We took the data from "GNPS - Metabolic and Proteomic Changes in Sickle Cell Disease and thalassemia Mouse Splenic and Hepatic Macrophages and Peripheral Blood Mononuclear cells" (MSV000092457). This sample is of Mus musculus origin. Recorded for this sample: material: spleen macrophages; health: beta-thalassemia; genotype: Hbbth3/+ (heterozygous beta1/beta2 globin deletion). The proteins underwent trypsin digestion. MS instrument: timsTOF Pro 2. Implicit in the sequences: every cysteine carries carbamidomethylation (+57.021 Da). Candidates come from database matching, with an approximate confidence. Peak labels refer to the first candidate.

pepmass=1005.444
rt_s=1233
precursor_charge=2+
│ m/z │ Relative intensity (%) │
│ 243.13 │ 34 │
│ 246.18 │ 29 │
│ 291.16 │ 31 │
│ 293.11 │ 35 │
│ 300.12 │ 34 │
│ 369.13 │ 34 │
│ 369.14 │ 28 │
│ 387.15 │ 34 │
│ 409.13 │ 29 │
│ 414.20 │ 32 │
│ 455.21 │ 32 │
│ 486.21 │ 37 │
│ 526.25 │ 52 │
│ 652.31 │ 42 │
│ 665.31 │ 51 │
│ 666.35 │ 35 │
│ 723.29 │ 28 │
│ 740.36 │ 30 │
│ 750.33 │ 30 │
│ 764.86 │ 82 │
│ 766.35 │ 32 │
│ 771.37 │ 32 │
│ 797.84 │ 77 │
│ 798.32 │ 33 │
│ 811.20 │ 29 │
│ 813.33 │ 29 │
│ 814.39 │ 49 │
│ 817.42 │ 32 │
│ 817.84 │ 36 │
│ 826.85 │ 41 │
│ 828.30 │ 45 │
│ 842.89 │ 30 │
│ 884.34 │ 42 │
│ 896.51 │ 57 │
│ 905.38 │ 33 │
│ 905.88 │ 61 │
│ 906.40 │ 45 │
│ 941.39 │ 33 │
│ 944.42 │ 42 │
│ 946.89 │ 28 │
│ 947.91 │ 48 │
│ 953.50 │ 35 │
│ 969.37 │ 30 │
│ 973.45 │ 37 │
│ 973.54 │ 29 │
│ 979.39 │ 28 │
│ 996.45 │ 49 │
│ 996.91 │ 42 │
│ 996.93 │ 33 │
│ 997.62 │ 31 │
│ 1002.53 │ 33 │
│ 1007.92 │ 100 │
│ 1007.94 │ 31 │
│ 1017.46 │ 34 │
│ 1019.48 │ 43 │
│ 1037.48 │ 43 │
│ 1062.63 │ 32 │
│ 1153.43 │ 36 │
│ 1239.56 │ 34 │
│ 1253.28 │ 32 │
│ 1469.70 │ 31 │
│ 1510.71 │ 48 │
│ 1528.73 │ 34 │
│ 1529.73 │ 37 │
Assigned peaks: 246.18 (y2), 665.31 (y5), 1037.48 (y9), 1239.56 (y11), 797.84 (y14^2), 905.38 (y17^2), 1019.48 (y9-18), 817.84 (y15-17^2), 946.89 (y18-18^2), 996.45 (precursor-18^2), 996.93 (precursor-17^2), 905.88 (y17^2 M+1)
Top candidate: VTSAGPEESDGDLSCVCVK - 50%; alternatively another sequence or form - 50%
Observed mass: 2008.873 Da